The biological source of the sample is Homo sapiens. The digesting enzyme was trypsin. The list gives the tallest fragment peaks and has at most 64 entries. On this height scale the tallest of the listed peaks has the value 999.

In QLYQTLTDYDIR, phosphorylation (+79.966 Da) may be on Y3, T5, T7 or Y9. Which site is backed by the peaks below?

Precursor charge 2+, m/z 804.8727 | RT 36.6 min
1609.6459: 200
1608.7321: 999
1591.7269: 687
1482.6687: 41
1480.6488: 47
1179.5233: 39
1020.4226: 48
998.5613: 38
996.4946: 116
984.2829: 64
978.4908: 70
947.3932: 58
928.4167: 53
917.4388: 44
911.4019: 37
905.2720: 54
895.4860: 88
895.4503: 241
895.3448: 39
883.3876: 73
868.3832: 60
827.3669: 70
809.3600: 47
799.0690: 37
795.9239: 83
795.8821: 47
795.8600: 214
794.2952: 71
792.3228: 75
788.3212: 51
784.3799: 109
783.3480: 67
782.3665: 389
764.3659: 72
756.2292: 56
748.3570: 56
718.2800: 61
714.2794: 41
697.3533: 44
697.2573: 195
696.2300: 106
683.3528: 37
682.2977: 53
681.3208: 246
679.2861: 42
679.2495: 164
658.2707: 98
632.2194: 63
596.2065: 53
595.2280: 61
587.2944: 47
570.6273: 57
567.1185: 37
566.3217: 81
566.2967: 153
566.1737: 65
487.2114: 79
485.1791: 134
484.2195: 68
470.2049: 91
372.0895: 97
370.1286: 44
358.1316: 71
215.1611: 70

Supporting ion data: b3 at 485.1791 and y8 at 996.4946. Fit: Y3, not T5. With the modification on Y3 there is a fit to b3 at 485.1791, y6 at 782.3665 and y7 at 895.4503; with it on T7 there is not. It is Y3, and not Y9, that fits y5 at 681.3208, y6 at 782.3665 and y7 at 895.4503. The modified residue is Y3: QLY(+79.97)QTLTDYDIR.

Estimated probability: 0.99
Annotated peaks:
| m/z | ion |
|---|---|
| 1608.73 | parent |
| 782.37 | y6 |
| 681.32 | y5 |
| 895.45 | y7 |
| 795.86 | parent-18(2+) |
| 697.26 | b5-17 |
| 566.30 | y4 |
| 485.18 | b3 |
| 996.49 | y8 |
| 764.37 | y6-18 |
| 827.37 | b6 |
| 978.49 | y8-18 |
| 595.23 | b4-18 |
| 596.21 | b4-17 |
| 928.42 | b7 |
| 809.36 | b6-18 |
| 1480.65 | y11 |
| 714.28 | b5 |
| 911.40 | b7-17 |